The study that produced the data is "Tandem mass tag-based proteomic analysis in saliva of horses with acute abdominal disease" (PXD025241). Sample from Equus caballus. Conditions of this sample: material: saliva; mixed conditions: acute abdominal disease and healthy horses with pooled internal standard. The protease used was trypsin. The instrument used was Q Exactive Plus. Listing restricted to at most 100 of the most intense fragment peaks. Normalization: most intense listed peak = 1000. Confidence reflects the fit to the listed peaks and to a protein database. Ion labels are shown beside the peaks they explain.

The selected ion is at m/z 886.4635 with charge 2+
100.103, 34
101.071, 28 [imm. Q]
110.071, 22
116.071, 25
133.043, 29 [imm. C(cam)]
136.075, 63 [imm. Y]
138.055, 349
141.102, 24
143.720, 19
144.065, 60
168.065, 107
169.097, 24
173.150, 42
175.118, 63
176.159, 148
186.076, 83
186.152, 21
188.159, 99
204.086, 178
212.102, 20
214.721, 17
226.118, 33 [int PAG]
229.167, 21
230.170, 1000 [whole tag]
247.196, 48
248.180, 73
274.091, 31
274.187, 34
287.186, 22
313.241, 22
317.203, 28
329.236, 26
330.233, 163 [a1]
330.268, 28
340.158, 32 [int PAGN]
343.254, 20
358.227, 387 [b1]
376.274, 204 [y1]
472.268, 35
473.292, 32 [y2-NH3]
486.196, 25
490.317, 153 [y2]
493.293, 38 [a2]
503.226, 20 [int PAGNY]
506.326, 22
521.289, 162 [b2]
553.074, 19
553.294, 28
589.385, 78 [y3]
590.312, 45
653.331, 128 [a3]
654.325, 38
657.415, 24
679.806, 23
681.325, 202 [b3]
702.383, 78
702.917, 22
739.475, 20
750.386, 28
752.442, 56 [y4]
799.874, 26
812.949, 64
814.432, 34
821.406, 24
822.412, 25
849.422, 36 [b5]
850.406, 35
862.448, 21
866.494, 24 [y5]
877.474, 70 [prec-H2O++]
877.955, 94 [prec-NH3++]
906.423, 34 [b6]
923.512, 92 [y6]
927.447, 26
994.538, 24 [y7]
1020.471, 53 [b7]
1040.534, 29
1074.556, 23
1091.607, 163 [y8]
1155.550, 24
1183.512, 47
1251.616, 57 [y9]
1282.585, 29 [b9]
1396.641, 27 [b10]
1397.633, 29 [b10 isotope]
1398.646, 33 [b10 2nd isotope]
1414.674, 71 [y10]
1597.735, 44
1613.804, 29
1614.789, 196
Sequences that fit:
* (+229.16)-QYC(+57.02)PAGNYVNK(+229.16) | firm
Precursor error: -0.2 ppm
Observed mass: 1770.912 Da
Residues whose order the peaks leave open: none